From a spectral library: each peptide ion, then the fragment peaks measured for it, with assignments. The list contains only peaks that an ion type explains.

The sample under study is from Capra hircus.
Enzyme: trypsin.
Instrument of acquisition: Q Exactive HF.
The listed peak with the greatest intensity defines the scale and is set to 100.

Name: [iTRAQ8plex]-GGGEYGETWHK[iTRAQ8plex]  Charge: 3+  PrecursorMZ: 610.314
- 110.071=100 <imm(H)>
- 159.091=66 <imm(W)>
- 451.315=63 <y1>
- 136.076=47 <imm(Y)>
- 294.690=45 <y2^2>
- 605.314=45 <b4>
- 588.372=28 <y2>
- 954.443=28 <b7>
- 102.055=26 <imm(E)>
- 825.404=26 <b6>
- 305.209=16 <cleaved tag>
- 768.375=16 <b5>
- 362.228=12 <b1>
- 577.323=12 <a4>
- 1037.478=12 <b8-H2O>
- 187.070=11 <int. GE>
- 1055.497=10 <b8>
- 476.275=10 <b3>
- 740.381=8 <a5>
- 419.250=7 <b2>
- 379.216=7 <y3-NH3^2>
- 926.441=6 <a7>
- 774.455=5 <y3>
- 1027.491=5 <a8>
- 324.141=4 <int. WH>
Conf.: high, 99%